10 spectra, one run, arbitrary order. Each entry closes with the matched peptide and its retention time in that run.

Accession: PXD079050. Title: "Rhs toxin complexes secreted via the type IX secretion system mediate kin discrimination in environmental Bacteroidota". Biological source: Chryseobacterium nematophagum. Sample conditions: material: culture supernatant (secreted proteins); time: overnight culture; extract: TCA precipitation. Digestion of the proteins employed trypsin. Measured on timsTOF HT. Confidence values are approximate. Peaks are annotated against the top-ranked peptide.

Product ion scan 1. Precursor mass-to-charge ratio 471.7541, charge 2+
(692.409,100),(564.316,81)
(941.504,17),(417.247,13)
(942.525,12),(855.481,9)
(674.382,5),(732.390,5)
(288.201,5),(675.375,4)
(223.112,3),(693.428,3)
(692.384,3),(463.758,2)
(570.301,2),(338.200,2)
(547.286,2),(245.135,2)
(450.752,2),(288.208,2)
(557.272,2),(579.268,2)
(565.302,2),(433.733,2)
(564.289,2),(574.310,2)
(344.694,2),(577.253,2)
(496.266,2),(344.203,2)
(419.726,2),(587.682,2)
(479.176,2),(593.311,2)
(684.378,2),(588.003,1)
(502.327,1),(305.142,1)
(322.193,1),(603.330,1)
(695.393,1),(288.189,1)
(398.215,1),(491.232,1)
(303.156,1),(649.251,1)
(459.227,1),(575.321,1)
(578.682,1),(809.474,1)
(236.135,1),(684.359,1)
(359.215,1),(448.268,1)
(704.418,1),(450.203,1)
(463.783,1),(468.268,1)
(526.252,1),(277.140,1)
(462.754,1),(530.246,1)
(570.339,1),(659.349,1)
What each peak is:
y2 +IR 288.201
y3 +E 417.247
y4 +F 564.316
y5 +K 692.409
y6 +Y 855.481
y4-NH3 547.286
y5-NH3 675.375
y5-NH3++ 338.200
y6-NH3++ 419.726
a2 223.112
prec-H2O++ 462.754
Leading candidate: SYKFEIR
Confidence: firm, 99%
Alternative assignments: n/a
tR = 28.7 min

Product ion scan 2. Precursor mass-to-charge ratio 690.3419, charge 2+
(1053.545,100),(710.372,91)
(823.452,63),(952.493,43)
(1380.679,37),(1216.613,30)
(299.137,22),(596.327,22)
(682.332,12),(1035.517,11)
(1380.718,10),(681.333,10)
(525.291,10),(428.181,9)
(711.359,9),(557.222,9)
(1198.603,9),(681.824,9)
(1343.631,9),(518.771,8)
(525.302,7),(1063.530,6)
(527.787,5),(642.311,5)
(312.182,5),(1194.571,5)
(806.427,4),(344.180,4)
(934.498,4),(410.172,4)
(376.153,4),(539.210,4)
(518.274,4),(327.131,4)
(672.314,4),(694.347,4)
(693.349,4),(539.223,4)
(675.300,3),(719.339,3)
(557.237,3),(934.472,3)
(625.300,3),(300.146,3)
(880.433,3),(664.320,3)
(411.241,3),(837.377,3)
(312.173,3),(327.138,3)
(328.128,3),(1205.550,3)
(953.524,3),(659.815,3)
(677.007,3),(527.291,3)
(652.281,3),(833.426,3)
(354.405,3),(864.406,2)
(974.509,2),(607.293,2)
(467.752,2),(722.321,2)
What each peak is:
y2 +HR 312.182
y3 +V 411.241
y4 +N 525.291
y5 +A 596.327
y6 +N 710.372
y7 +L 823.452
y8 +E 952.493
y9 +T 1053.545
y10 +Y 1216.613
b2 +YY 327.131
b3 +T 428.181
b4 +E 557.222
b10 1205.550
y6-NH3 693.349
y7-NH3 806.427
y8-H2O 934.498
y8-H2O++ 467.752
y9-H2O 1035.517
y9-H2O++ 518.274
y9-NH3++ 518.771
y10-H2O 1198.603
b3-H2O 410.172
b4-H2O 539.210
b7-H2O 837.377
a2 299.137
prec-H2O++ 681.333
prec-NH3++ 681.824
internal TEL 344.180
prec-NH3++ iso1 682.332
Leading candidate: YYTELNANVHR
Confidence: firm, 99%
Alternative assignments: n/a
tR = 26.1 min

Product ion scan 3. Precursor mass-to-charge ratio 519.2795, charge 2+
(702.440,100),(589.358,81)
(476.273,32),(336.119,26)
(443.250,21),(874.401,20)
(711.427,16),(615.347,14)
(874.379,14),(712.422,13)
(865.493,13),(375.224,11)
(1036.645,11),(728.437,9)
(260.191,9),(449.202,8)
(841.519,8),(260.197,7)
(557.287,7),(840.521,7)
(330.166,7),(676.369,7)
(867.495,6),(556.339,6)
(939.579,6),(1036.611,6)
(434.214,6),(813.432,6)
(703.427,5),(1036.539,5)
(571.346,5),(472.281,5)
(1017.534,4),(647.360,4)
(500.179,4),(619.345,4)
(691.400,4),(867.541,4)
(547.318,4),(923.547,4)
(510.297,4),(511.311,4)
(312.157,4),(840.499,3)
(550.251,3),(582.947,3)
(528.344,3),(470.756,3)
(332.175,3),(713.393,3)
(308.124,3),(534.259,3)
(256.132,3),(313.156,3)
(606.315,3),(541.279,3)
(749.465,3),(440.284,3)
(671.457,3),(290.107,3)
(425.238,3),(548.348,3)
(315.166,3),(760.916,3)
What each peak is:
y2 +LK 260.197
y3 +D 375.224
y4 +T 476.273
y5 +I 589.358
y6 +L 702.440
y7 +Y 865.493
b3 +DGY 336.119
b4 +L 449.202
y5-H2O 571.346
a3 308.124
internal ITD-H2O 312.157
internal ITD 330.166
internal LITD 443.250
Leading candidate: DGYLITDLK
Confidence: firm, 99%
Alternative assignments: n/a
tR = 42.0 min

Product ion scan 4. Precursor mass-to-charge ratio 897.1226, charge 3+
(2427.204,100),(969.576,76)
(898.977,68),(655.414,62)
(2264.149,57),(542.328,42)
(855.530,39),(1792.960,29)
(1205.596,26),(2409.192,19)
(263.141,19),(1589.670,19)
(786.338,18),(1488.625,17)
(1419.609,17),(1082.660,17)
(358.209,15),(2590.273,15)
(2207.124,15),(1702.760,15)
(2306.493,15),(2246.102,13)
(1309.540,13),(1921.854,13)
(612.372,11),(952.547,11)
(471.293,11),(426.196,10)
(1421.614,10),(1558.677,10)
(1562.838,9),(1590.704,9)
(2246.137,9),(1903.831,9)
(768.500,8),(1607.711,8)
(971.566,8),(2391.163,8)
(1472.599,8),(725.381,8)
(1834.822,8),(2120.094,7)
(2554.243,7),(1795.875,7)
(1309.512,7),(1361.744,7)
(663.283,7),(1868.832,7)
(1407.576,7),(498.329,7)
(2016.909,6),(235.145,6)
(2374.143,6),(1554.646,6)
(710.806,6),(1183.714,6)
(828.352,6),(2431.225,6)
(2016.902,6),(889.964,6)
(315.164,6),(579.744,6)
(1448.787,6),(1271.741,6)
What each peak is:
y3 +NPK 358.209
y4 +I 471.293
y5 +A 542.328
y6 +L 655.414
y7 +L 768.500
y8 +S 855.530
y9 +N 969.576
y10 +I 1082.660
y11 +T 1183.714
y19 2120.094
y20 +S 2207.124
y21 +G 2264.149
y22 +Y 2427.204
y23 +Y 2590.273
b2 +VY 263.141
b12 1419.609
b16 1834.822
b17 +S 1921.854
y9-NH3 952.547
y21-H2O 2246.137
y22-H2O 2409.192
y22-NH3++ 1205.596
b13-H2O 1488.625
b14-H2O 1589.670
b15-H2O 1702.760
b17-H2O 1903.831
b18-H2O 2016.909
a2 235.145
Leading candidate: VYYGSDNYKEAESTINSLLAINPK
Confidence: firm, 99%
Alternative assignments: n/a
tR = 54.6 min

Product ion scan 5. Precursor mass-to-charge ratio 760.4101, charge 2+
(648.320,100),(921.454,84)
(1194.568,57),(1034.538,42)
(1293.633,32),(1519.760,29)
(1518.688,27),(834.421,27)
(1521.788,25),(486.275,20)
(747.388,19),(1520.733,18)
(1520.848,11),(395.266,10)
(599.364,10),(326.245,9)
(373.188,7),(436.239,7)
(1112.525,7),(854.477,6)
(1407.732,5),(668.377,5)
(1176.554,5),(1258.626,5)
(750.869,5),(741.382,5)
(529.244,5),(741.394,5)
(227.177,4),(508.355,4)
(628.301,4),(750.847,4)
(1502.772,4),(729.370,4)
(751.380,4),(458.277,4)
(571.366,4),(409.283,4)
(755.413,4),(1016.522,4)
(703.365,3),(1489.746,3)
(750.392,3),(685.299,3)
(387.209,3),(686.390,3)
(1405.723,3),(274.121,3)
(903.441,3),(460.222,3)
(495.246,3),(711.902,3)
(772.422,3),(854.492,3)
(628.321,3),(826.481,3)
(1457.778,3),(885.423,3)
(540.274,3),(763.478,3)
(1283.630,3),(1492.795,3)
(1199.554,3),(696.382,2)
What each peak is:
y4 436.239
y6 +PD 648.320
y7 +V 747.388
y8 +S 834.421
y9 +S 921.454
y10 +I 1034.538
y11 +C[Carbamidomethyl] 1194.568
y12 +V 1293.633
b2 +IL 227.177
b3 +V 326.245
b4 +C[Carbamidomethyl] 486.275
b5 +I 599.364
b6 +S 686.390
y9-H2O 903.441
y10-H2O 1016.522
y11-H2O 1176.554
b6-H2O 668.377
b7-H2O 755.413
b8-H2O 854.477
a4 458.277
a5 571.366
internal C[Carbamidomethyl]I 274.121
internal LVC[Carbamidomethyl] 373.188
internal VC[Carbamidomethyl]IS 460.222
Leading candidate: ILVC[Carbamidomethyl]ISSVPDTTSK
Confidence: firm, 99%
Alternative assignments: n/a
tR = 40.4 min

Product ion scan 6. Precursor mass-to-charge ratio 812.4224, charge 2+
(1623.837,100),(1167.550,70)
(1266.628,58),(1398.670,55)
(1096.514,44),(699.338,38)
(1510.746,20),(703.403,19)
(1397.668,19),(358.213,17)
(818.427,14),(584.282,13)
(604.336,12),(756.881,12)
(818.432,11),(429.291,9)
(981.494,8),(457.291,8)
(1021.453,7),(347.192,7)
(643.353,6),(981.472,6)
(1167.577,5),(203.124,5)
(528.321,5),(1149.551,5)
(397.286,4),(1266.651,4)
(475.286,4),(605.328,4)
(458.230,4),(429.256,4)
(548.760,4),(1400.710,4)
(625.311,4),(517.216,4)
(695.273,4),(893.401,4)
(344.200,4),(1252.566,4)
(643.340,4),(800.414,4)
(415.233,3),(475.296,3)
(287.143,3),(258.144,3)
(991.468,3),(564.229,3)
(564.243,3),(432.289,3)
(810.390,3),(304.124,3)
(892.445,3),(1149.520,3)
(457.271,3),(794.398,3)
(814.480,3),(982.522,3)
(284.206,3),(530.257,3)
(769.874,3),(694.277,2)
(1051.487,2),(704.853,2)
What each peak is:
y3 +AEK 347.192
y4 +K 475.286
y5 +E 604.336
y6 +V 703.403
y7 +D 818.427
y8 +Y 981.494
y9 +D 1096.514
y9++ 548.760
y10 +A 1167.550
y10++ 584.282
y11 +V 1266.628
y12 +M 1397.668
y12++ 699.338
y13 +L 1510.746
b3 +LLM 358.213
b4 +V 457.291
b5 +A 528.321
b6 +D 643.353
b10 1149.551
y2-H2O 258.144
y4-H2O 457.271
y7-H2O 800.414
y11-NH3++ 625.311
a4 429.291
prec 1623.837
internal LMV 344.200
Leading candidate: LLMVADYDVEKAEK
Confidence: firm, 99%
Alternative assignments: n/a
tR = 38.0 min

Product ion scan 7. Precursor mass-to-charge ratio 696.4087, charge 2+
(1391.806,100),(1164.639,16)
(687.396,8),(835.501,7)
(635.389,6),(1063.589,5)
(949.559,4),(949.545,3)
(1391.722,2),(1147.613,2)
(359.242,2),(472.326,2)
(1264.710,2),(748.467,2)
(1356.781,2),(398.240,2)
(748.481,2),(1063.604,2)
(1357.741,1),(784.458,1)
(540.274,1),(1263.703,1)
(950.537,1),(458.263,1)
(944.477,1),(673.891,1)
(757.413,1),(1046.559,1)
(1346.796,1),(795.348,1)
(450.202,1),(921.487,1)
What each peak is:
y3 +AIR 359.242
y4 +I 472.326
y5 +Y 635.389
y6 +L 748.467
y7 +S 835.501
y8 +N 949.545
y9 +N 1063.589
y10 +T 1164.639
y11 +V 1263.703
b7 757.413
y9-NH3 1046.559
y10-NH3 1147.613
b5-NH3 540.274
prec-H2O++ 687.396
prec 1391.806
y11 iso1 1264.710
Leading candidate: KVTNNSLYIAIR
Confidence: firm, 99%
Alternative assignments: n/a
tR = 34.4 min

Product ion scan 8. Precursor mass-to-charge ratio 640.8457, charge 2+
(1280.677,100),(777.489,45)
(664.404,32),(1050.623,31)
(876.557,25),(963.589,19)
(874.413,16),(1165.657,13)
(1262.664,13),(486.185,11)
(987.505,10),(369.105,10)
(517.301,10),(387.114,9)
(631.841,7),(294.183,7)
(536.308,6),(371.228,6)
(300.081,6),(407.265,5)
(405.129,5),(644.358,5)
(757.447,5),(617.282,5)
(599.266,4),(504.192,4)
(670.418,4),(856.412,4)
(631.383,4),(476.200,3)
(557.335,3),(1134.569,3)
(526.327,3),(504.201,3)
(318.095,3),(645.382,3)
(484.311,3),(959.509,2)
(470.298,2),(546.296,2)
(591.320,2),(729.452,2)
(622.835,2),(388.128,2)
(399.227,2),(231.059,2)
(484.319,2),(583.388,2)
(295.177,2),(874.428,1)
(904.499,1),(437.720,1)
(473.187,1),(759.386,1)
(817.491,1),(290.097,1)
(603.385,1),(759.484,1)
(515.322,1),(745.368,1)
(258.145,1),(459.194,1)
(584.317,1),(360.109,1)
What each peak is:
y2 +FK 294.183
y3 +I 407.265
y4 +E 536.308
y5 +K 664.404
y6 +I 777.489
y7 +V 876.557
y8 +S 963.589
y9 +S 1050.623
y10 +D 1165.657
b2 +DD 231.059
b3 +S 318.095
b4 +S 405.129
b5 +V 504.192
b6 +I 617.282
b7 +K 745.368
b8 +E 874.413
b8++ 437.720
b9 +I 987.505
b10 +F 1134.569
y6-H2O 759.484
y9-NH3++ 517.301
b3-H2O 300.081
b4-H2O 387.114
b5-H2O 486.185
b6-H2O 599.266
b8-H2O 856.412
a3 290.097
a5 476.200
a9 959.509
prec-H2O++ 631.841
prec 1280.677
internal KE 258.145
internal IKE 371.228
internal VIKE 470.298
internal IKEI 484.311
Leading candidate: DDSSVIKEIFK
Confidence: firm, 99%
Alternative assignments: n/a
tR = 45.9 min

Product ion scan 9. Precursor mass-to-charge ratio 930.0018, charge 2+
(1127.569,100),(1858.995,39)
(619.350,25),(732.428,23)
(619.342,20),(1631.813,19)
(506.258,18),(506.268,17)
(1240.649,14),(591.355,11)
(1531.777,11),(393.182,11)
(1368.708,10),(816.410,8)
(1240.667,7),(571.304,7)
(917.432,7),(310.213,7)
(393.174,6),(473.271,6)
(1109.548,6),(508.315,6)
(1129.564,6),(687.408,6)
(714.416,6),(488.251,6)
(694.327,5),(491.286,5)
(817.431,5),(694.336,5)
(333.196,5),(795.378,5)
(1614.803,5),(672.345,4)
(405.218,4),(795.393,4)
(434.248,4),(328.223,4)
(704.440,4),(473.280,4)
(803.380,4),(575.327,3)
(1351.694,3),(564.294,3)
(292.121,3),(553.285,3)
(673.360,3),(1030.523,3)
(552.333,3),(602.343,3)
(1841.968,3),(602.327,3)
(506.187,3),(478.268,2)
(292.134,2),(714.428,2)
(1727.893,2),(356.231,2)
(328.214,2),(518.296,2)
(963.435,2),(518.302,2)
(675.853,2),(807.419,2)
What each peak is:
y2 +WK 333.196
y3 +T 434.248
y4 +H 571.304
y5 +T 672.345
y6 +M 803.380
y7 +N 917.432
y8 +L 1030.523
y9 +P 1127.569
y9++ 564.294
y10 +I 1240.649
y11 +Q 1368.708
y12 +Y 1531.777
b3 +IIT 328.223
b4 +Y 491.286
b5 +Q 619.342
b6 +I 732.428
y4-H2O 553.285
y9-H2O 1109.548
y11-NH3 1351.694
y11-H2O++ 675.853
y13-H2O 1614.803
y14-H2O 1727.893
b3-H2O 310.213
b4-H2O 473.280
b5-NH3 602.327
b6-H2O 714.416
a6 704.440
prec 1858.995
internal ITYQ 506.258
internal PLNMTH 694.336
Leading candidate: IITYQIPLNMTHTWK
Confidence: firm, 99%
Alternative assignments: n/a
tR = 48.1 min

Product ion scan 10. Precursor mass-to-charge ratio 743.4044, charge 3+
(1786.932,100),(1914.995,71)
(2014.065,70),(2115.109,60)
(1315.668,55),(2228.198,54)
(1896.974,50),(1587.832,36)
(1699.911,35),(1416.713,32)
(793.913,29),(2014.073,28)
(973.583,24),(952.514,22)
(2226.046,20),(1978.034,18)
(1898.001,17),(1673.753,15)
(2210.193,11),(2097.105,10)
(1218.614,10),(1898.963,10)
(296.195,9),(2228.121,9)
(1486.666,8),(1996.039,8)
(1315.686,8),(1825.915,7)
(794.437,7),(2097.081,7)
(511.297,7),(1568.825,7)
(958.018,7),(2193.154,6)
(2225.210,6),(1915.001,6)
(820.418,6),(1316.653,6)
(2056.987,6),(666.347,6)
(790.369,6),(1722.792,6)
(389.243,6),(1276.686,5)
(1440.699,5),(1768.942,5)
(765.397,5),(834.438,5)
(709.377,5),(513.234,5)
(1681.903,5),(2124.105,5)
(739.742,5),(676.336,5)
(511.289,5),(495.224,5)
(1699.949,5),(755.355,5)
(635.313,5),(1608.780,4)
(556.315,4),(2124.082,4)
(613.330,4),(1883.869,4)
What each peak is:
y3 +IEK 389.243
y5 +SH 613.330
y8 +PLE 952.514
y10 +HE 1218.614
y11 +P 1315.668
y12 +T 1416.713
y13++ +L 765.397
y14++ +G 793.913
y15 +I 1699.911
y16 +S 1786.932
y17 +Q 1914.995
y18 +V 2014.065
y19 +T 2115.109
b12 1276.686
y15-H2O 1681.903
y16-H2O 1768.942
y17-H2O 1896.974
y18-H2O 1996.039
y19-H2O 2097.105
b3-H2O 296.195
b5-H2O 511.289
prec 2228.198
Leading candidate: ITVQSIGLTPHEPLESHIEK
Confidence: firm, 99%
Alternative assignments: n/a
tR = 38.5 min